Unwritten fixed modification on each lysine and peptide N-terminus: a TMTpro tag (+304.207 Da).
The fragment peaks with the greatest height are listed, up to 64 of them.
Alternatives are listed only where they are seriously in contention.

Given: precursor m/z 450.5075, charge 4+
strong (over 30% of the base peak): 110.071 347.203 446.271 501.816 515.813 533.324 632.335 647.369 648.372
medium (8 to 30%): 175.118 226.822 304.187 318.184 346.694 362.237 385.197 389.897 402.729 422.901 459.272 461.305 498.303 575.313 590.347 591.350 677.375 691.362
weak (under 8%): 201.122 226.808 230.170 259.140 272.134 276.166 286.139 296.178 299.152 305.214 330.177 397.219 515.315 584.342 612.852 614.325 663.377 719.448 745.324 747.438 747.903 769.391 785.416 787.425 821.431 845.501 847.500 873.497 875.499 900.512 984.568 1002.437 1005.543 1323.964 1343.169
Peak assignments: 175.118 [y1] | 276.166 [y2] | 347.203 [y3] | 446.271 [y4] | 575.313 [y5] | 632.335 [y6] | 769.391 [y7] | 385.197 [y7²⁺] | 422.901 [y11³⁺] | 691.362 [y12²⁺] | 533.324 [b2] | 402.729 [b4²⁺] | 459.272 [b5²⁺] | 515.813 [b6²⁺] | 584.342 [b7²⁺] | 389.897 [b7³⁺] | 612.852 [b8²⁺] | 677.375 [b9²⁺] | 259.140 [y2-NH3] | 330.177 [y3-NH3] | 614.325 [y6-H2O] | 515.315 [b2-H2O] | 787.425 [b4-NH3] | 900.512 [b5-NH3] | 272.134 [internal DR] | 286.139 [internal GQ(+0.98)V] | 498.303 [internal DRLI] | 110.071 [imm H] | 305.214 [whole tag]
Top candidate: IDDRLIHGQ(+0.98)VATR (99%)
Modified residues: deamidation on Q9
Matched intensity: 58%
Bonds covered: 11 of 12
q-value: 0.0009
Neutral mass: 1798.001 Da

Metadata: Enzyme: trypsin. Source instrument: Orbitrap Fusion Lumos.